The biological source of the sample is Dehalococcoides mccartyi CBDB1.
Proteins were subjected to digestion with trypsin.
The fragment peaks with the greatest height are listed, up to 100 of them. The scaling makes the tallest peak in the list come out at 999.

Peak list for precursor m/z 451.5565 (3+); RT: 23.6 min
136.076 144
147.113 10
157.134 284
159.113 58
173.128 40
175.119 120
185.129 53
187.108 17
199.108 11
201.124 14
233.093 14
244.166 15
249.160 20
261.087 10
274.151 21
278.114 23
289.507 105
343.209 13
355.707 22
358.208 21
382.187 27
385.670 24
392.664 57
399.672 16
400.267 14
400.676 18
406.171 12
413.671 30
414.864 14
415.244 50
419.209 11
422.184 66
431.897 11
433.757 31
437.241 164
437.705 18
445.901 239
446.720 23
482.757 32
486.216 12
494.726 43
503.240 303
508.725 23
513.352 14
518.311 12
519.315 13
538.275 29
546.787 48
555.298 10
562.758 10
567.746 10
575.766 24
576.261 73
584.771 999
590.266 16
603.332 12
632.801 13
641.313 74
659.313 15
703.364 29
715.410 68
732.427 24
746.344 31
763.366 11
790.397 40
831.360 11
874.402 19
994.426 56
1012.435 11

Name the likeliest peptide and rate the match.
ALYNQSETRDR (0.99)

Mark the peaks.
imm Y at 136.076; a2 at 157.134; y1 at 175.119; b2 at 185.129; y4++ at 274.151; YN internal at 278.114; y6++ at 382.187; YNQ internal at 406.171; y7-NH3++ at 437.705; y8-NH3++ at 494.726; y8++ at 503.240; y9-H2O++ at 575.766; y9-NH3++ at 576.261; y9++ at 584.771; y10-NH3++ at 632.801; y10++ at 641.313; b6-H2O at 659.313; y6-NH3 at 746.344; y6 at 763.366; y7-NH3 at 874.402

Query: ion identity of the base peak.
m/z 584.771 represents y9++, namely the last 9 residues (YNQSETRDR), charge 2+.

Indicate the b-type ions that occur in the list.
b2.

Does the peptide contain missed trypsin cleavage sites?
The missed-cleavage count is 1, with no cut after R9.

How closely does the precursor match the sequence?
m/z (calc) = 451.5566; error = -0.3 ppm.